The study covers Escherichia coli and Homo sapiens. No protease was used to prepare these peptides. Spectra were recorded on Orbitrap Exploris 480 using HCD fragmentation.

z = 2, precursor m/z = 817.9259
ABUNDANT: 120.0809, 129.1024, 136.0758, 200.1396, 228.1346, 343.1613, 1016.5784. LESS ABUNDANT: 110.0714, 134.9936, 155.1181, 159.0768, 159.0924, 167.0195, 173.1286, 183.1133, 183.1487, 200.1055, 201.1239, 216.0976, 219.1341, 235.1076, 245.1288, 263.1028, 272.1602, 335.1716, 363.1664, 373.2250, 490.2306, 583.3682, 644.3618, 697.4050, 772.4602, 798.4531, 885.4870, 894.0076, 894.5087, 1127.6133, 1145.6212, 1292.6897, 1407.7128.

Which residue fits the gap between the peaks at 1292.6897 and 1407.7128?
The separation is 115.0231, consistent with aspartate (D) at residue mass 115.0269.

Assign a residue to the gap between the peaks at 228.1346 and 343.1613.
Delta = 115.0267; match: aspartate (D) (residue mass 115.0269).

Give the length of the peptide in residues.
14 residues in total.

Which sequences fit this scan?
#1 NIDFEPFKPINTSL (prob. 99%)

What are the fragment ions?
a2+	200.14
y9+	1016.58
b2+	228.13
b3+	343.16
F immonium	120.08
y6+	644.36
internal-PFK	373.23
y12+	1407.71
y7+	772.46
internal-DF-CO	235.11
internal-PFKPIN	697.41
y2-H2O+	201.12
y2+	219.13
y10+	1145.62
y11+	1292.69
internal-NT	216.10
internal-DF	263.10
internal-PF	245.13
y10-H2O+	1127.61
b4+	490.23